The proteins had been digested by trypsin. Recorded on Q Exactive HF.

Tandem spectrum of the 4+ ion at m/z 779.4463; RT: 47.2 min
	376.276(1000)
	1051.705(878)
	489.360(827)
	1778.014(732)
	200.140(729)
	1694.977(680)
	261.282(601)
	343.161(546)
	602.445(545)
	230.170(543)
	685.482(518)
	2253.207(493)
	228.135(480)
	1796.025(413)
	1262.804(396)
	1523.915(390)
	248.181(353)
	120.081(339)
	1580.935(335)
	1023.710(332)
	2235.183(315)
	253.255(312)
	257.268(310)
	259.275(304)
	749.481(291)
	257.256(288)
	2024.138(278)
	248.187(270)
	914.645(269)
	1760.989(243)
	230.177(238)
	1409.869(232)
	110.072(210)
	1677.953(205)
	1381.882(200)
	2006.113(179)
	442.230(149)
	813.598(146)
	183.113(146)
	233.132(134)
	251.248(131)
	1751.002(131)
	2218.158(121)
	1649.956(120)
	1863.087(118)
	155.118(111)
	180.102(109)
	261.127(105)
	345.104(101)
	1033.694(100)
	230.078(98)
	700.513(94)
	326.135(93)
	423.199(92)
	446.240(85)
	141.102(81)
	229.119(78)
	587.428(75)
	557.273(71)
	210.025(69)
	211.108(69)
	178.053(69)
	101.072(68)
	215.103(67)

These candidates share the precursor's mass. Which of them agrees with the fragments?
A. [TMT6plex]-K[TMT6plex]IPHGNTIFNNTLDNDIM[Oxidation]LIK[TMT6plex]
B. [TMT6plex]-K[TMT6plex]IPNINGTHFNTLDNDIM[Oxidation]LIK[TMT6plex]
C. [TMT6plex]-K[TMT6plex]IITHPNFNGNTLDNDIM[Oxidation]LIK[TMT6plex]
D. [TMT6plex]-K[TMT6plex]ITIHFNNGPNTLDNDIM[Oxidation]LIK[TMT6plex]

Choice C, [TMT6plex]-K[TMT6plex]IITHPNFNGNTLDNDIM[Oxidation]LIK[TMT6plex]. Number of matched b and y ions: 11 for A, 11 for B, 17 for C and 13 for D.

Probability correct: 99%
Peaks accounted for: 376.28 (y1), 489.36 (y2), 602.45 (y3), 749.48 (y4), 587.43 (b1), 700.51 (b2), 813.60 (b3), 914.65 (b4), 1051.71 (b5), 1262.80 (b7), 1409.87 (b8), 1523.92 (b9), 1580.94 (b10), 1694.98 (b11), 1796.03 (b12), 2024.14 (b14), 2253.21 (b16), 685.48 (y4-CH4SO), 1033.69 (b5-H2O), 1677.95 (b11-NH3), 1778.01 (b12-H2O), 2006.11 (b14-H2O), 2235.18 (b16-H2O), 1023.71 (a5), 1381.88 (a8), 229.12 (int(LD)), 230.08 (int(DN)), 233.13 (int(IM[Oxidation]-CO)), 261.13 (int(IM[Oxidation])), 343.16 (int(LDN)), 345.10 (int(DND)), 110.07 (imm(H)), 120.08 (imm(F)), 230.17 (tag ion)